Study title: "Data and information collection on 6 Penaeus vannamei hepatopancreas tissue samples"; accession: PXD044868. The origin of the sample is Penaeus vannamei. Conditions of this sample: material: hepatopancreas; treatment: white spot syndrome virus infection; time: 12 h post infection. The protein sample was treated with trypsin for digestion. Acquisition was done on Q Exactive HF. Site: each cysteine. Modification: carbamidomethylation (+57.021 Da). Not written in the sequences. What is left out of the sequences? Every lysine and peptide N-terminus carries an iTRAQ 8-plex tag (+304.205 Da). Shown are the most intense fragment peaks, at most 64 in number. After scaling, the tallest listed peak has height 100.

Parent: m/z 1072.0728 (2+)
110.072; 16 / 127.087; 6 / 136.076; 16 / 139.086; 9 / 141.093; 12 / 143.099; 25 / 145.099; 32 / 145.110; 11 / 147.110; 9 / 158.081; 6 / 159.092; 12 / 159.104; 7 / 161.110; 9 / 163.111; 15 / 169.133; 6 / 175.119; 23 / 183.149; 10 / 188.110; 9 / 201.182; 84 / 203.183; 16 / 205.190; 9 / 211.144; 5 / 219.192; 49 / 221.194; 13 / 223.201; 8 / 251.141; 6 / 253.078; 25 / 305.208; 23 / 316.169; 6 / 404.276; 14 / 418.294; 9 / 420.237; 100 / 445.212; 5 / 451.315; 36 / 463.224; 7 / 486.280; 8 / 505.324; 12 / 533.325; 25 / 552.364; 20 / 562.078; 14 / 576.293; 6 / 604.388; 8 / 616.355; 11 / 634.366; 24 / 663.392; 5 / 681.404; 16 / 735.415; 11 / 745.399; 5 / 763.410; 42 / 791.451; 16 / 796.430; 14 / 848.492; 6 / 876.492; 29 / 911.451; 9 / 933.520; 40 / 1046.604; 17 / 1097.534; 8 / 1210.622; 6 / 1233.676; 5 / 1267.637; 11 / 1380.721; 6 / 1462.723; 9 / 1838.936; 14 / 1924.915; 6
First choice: DLTELGLWDDETK
Conf.: 99%
Explained intensity: 47%
Bonds covered: 12 of 12
Protein: Ribonucleoside-diphosphate reductase (C7M84_019411, A0A3R7NNT8)
Protein positions: 655-667
Protein's organism: Penaeus vannamei
Order taken from the database: none
Fragment matches: 159.092 Imm-W, 305.208 tag ion, 420.237 b1, 451.315 y1, 505.324 a2, 533.325 b2, 552.364 y2, 616.355 b3-H2O, 634.366 b3, 663.392 y3-H2O, 681.404 y3, 735.415 a4, 745.399 b4-H2O, 763.410 b4, 796.430 y4, 848.492 a5, 876.492 b5, 911.451 y5, 933.520 b6, 1046.604 b7, 1097.534 y6, 1210.622 y7, 1267.637 y8, 1380.721 y9, 1462.723 b10